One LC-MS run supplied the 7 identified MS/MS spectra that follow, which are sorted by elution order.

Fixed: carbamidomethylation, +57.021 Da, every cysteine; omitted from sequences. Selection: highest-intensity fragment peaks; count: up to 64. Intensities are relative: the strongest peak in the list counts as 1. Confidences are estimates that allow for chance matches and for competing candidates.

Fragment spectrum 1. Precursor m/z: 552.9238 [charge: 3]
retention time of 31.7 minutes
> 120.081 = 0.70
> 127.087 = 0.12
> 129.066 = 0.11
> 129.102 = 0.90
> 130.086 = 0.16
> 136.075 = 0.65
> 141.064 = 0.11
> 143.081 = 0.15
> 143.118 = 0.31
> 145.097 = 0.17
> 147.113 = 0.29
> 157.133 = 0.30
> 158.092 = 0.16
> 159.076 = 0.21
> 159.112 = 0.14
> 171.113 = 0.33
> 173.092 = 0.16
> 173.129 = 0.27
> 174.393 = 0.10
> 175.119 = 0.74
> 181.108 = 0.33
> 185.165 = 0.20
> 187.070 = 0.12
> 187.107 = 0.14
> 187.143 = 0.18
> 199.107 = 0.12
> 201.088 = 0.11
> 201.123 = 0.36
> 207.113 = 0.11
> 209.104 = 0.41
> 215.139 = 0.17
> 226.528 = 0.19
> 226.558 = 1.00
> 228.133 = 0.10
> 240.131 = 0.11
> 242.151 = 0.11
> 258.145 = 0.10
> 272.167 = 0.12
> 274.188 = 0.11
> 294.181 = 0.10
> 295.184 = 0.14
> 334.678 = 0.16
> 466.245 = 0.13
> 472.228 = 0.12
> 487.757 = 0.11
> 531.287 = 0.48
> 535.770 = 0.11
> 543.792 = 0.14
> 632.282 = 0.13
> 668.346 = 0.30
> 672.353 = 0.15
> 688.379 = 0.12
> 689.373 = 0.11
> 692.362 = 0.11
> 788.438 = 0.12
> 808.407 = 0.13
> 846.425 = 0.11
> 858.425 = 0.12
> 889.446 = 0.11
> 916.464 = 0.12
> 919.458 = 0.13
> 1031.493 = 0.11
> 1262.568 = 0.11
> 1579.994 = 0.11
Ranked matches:
* HASVACDFTHGLGER [99%]
PTMs: only the fixed ones; Molecular formula: C69H105N23O23S; Bond coverage: 8 of 14; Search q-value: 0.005
Annotation: 120.081 -> imm(F) | 158.092 -> y1-NH3+ | 175.119 -> y1+ | 181.108 -> a2+ | 209.104 -> b2+ | 228.133 -> internal-GLG | 258.145 -> internal-ASV | 334.678 -> y6++ | 466.245 -> b5+ | 531.287 -> y5+ | 668.346 -> y6+ | 916.464 -> y8+ | 1031.493 -> y9+ | 1262.568 -> y11+

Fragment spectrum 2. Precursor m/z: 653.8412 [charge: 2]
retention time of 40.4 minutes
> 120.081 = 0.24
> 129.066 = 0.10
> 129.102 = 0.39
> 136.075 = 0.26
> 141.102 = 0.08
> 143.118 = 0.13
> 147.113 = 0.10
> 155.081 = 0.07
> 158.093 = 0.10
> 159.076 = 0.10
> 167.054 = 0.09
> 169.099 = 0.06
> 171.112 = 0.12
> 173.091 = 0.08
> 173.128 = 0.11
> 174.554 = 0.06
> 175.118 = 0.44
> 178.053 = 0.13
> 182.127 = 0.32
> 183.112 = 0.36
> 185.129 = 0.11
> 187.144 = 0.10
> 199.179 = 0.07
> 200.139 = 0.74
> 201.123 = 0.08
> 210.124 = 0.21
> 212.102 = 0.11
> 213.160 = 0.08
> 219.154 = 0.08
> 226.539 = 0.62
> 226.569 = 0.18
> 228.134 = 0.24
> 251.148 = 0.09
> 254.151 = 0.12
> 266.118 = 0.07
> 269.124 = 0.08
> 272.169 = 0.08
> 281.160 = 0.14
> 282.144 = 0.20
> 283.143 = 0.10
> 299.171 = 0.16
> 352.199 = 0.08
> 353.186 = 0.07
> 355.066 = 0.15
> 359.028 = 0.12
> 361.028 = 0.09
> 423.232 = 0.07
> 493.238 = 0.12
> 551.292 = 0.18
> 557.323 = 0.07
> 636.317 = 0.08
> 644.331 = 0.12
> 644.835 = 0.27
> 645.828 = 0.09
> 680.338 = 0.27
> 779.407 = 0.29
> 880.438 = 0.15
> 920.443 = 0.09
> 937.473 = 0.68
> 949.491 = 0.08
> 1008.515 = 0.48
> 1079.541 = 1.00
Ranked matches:
* QVAAGTVEQFTR [99%]
PTMs: none; Molecular formula: C56H91N17O19; Bond coverage: 9 of 11; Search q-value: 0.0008
Annotation: 120.081 -> imm(F) | 129.066 -> internal-AG | 143.118 -> internal-VA-CO | 158.093 -> y1-NH3+ | 159.076 -> internal-GT | 171.112 -> internal-VA | 173.128 -> internal-TV-CO | 175.118 -> y1+ | 183.112 -> internal-TV-H2O | 200.139 -> a2+ | 201.123 -> internal-TV | 210.124 -> b2-H2O+ | 228.134 -> b2+ | 281.160 -> b3-H2O+ | 282.144 -> b3-NH3+ | 299.171 -> b3+ | 352.199 -> b4-H2O+ | 353.186 -> b4-NH3+ | 423.232 -> y3+ | 551.292 -> y4+ | 644.835 -> precursor-H2O++ | 680.338 -> y5+ | 779.407 -> y6+ | 880.438 -> y7+ | 920.443 -> y8-NH3+ | 937.473 -> y8+ | 1008.515 -> y9+ | 1079.541 -> y10+

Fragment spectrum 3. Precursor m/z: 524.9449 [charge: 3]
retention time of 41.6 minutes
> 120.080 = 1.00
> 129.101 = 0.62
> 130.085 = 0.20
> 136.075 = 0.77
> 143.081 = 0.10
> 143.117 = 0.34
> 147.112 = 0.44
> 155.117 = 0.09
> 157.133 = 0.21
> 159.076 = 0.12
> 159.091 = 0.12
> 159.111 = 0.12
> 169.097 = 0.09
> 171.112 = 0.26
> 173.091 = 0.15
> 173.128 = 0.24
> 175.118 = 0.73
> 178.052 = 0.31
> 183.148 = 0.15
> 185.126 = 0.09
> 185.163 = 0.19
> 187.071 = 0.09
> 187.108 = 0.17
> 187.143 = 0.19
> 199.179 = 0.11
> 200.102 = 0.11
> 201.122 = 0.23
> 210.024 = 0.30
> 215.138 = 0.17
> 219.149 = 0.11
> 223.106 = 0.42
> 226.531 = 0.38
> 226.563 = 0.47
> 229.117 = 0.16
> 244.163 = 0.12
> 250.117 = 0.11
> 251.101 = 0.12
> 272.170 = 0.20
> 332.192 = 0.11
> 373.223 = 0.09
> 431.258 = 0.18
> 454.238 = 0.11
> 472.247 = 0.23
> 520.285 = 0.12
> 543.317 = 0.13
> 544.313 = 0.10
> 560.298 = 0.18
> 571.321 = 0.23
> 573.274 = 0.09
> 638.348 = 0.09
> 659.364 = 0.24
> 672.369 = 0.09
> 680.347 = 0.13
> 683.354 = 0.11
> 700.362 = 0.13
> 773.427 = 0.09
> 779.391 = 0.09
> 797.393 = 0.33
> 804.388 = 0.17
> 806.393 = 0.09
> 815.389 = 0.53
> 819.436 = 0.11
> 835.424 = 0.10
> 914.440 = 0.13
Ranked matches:
* RVESVEDVVEVGQK [99%]
PTMs: none; Molecular formula: C66H113N19O25; Bond coverage: 9 of 13; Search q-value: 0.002
Annotation: 120.080 -> b2-NH3++ | 129.101 -> y1-H2O+ | 130.085 -> y1-NH3+ | 147.112 -> y1+ | 332.192 -> y3+ | 431.258 -> y4+ | 454.238 -> b4-H2O+ | 472.247 -> b4+ | 543.317 -> a5+ | 560.298 -> y5+ | 571.321 -> b5+ | 659.364 -> y6+ | 700.362 -> b6+ | 797.393 -> b7-H2O+ | 815.389 -> b7+ | 914.440 -> b8+

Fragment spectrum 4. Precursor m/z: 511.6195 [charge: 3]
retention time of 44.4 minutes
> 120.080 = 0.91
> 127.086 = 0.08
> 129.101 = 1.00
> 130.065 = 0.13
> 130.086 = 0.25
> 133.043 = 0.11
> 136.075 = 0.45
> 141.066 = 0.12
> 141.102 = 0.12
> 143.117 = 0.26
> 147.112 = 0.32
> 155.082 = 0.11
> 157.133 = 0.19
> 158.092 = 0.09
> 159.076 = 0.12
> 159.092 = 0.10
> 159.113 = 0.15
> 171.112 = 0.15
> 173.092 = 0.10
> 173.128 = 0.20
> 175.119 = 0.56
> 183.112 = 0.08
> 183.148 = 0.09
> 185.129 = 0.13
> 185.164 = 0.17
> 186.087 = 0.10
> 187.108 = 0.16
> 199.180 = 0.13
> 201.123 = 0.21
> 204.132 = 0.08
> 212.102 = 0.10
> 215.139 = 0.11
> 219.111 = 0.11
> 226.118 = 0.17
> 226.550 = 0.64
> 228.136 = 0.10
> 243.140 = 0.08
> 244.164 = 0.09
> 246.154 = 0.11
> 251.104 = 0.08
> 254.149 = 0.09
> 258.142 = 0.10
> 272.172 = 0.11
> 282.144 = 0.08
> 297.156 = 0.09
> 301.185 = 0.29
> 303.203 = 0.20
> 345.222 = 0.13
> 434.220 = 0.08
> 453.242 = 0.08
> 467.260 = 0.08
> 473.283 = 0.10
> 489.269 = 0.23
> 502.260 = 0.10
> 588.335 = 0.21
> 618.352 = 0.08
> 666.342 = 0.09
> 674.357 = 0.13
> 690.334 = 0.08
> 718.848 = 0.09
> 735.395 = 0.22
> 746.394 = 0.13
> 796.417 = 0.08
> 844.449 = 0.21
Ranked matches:
* QGISVANKFVADGVK [90%]
PTMs: none; Molecular formula: C68H113N19O21; Bond coverage: 6 of 14; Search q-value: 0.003
Annotation: 120.080 -> imm(F) | 129.101 -> y1-H2O+ | 130.086 -> y1-NH3+ | 147.112 -> y1+ | 158.092 -> a2+ | 186.087 -> b2+ | 258.142 -> internal-GIS | 282.144 -> b3-NH3+ | 303.203 -> y3+ | 467.260 -> b5-H2O+ | 489.269 -> y5+ | 588.335 -> y6+ | 735.395 -> y7+

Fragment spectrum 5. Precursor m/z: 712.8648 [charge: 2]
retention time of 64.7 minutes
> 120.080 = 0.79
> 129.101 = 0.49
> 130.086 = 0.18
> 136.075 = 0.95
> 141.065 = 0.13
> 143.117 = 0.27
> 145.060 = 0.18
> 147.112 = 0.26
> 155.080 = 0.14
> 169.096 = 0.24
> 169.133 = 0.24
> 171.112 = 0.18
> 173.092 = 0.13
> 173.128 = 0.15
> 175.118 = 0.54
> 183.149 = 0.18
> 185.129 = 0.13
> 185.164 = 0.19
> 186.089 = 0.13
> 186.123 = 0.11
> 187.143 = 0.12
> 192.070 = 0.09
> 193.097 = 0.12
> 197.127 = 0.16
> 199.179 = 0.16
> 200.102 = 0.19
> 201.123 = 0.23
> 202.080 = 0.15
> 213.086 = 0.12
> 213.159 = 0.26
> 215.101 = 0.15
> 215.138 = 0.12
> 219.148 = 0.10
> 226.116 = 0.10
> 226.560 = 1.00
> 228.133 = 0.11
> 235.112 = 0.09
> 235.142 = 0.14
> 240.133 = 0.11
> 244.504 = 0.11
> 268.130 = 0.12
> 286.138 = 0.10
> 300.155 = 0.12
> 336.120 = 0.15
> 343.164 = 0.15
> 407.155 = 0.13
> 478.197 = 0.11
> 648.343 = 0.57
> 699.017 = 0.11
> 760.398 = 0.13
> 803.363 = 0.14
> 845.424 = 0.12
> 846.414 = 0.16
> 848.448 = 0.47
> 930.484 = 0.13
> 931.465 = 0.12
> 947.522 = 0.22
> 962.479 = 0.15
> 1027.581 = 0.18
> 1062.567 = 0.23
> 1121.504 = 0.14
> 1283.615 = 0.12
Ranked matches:
* AAGYDVTVPFTAGR [90%]
PTMs: none; Molecular formula: C64H97N17O20; Bond coverage: 6 of 13; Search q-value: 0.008
Annotation: 120.080 -> imm(F) | 136.075 -> imm(Y) | 175.118 -> y1+ | 200.102 -> b3+ | 336.120 -> internal-GYD | 407.155 -> internal-AGYD | 478.197 -> b5+ | 648.343 -> y6+ | 848.448 -> y8+ | 947.522 -> y9+ | 1062.567 -> y10+

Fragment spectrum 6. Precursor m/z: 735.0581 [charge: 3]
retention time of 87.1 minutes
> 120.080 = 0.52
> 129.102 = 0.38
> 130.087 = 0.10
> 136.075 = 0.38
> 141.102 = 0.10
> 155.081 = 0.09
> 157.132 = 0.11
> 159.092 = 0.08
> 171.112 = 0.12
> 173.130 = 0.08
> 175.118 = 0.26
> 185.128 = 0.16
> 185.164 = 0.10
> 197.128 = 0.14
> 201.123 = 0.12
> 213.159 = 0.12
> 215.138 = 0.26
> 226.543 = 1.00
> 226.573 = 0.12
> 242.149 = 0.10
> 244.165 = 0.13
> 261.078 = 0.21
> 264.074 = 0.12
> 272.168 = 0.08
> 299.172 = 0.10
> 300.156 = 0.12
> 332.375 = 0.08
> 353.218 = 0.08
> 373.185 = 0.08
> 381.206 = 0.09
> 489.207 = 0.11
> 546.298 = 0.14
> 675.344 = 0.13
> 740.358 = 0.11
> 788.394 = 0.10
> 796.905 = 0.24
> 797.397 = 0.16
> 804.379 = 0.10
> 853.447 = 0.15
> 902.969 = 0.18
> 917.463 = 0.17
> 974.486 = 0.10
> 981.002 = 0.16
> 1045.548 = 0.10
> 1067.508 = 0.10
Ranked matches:
* EIGVVILGDFDKIEEGQSVR [99%]
PTMs: none; Molecular formula: C97H159N25O33; Bond coverage: 12 of 19; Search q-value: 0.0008
Annotation: 120.080 -> imm(F) | 175.118 -> y1+ | 215.138 -> a2+ | 300.156 -> b3+ | 381.206 -> b4-H2O+ | 546.298 -> y5+ | 675.344 -> y6+ | 740.358 -> y13++ | 788.394 -> y14-NH3++ | 796.905 -> y14++ | 804.379 -> y7+ | 853.447 -> y15++ | 902.969 -> y16++ | 917.463 -> y8+ | 981.002 -> y18++ | 1045.548 -> y9+

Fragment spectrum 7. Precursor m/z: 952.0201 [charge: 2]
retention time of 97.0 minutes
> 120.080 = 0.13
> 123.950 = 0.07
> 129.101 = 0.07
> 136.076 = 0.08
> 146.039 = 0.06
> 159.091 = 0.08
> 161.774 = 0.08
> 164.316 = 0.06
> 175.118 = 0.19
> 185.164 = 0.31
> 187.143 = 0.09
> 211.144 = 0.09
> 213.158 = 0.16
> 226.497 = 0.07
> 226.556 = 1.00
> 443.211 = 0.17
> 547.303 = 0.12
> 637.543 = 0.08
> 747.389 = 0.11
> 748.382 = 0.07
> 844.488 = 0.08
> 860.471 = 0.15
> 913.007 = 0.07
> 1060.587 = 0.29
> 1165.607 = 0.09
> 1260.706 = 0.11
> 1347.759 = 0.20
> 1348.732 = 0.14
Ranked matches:
* IVDDLSSLTVLEAAELSK [90%]
PTMs: none; Molecular formula: C83H143N19O31; Bond coverage: 8 of 17; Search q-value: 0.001
Annotation: 129.101 -> y1-H2O+ | 185.164 -> a2+ | 213.158 -> b2+ | 443.211 -> b4+ | 547.303 -> y5+ | 747.389 -> y7+ | 860.471 -> y8+ | 1060.587 -> y10+ | 1260.706 -> y12+ | 1347.759 -> y13+

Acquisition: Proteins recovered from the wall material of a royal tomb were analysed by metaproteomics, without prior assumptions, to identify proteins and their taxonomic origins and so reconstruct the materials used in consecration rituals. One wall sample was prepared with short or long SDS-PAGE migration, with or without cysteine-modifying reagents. The sample: material: tomb wall material. The enzyme used for digestion was trypsin. Spectra from Orbitrap Exploris 480.